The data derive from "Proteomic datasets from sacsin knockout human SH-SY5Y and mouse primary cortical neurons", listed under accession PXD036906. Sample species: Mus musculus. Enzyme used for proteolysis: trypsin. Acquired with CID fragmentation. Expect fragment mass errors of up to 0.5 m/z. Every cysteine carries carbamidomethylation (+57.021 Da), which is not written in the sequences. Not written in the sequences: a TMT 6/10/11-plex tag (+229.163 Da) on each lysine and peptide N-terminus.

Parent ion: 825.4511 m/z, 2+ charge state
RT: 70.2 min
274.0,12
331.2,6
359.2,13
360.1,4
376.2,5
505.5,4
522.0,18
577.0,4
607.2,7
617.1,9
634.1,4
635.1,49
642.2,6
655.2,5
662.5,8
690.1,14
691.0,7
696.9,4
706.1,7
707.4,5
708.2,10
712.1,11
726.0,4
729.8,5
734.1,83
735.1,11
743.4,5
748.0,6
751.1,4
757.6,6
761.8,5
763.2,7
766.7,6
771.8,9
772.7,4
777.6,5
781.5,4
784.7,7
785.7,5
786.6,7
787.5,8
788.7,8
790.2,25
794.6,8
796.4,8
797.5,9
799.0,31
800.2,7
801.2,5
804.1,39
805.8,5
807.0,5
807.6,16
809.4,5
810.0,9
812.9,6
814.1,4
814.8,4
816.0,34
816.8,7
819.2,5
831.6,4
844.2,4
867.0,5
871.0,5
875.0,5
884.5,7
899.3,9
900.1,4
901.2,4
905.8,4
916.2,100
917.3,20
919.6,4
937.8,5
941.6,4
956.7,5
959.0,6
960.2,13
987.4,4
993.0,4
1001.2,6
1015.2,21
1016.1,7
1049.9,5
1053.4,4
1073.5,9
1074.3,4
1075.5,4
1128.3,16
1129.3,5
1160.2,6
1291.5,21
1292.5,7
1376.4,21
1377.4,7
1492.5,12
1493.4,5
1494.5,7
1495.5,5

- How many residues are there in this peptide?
  12 amino acid residues.

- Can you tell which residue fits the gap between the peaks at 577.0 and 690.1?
  Between the peaks lies a gap of 113.1, matching leucine or isoleucine (L/I), for which the residue mass is 113.1.

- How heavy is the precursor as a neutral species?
  1648.888 Da, where the mass equals 2 times (m/z − 1.00728).

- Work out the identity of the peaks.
  274.0 y2 +VR, 577.0 y5 +SSE, 690.1 y6 +L, 819.2 y7 +E, 916.2 y8 +P, 1015.2 y9 +V, 1128.3 y10 +L, 1291.5 y11 +Y, 522.0 b2 +EY, 635.1 b3 +L, 734.1 b4 +V, 960.2 b6 +PE, 1073.5 b7 +L, 1376.4 b10 +SSE, 899.3 y8-17, 617.1 b3-18, 607.2 a3, 706.1 a4, 816.0 precursor-18^2, 691.0 y6+i, 735.1 b4+i, 917.3 y8+i, 1016.1 y9+i, 1074.3 b7+i, 1129.3 y10+i, 1292.5 y11+i, 1377.4 b10+i

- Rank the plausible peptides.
  EYLVPELSSEVR
Confidence: 0.99

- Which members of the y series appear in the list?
  y2, y5, y6, y7, y8, y9, y10 and y11.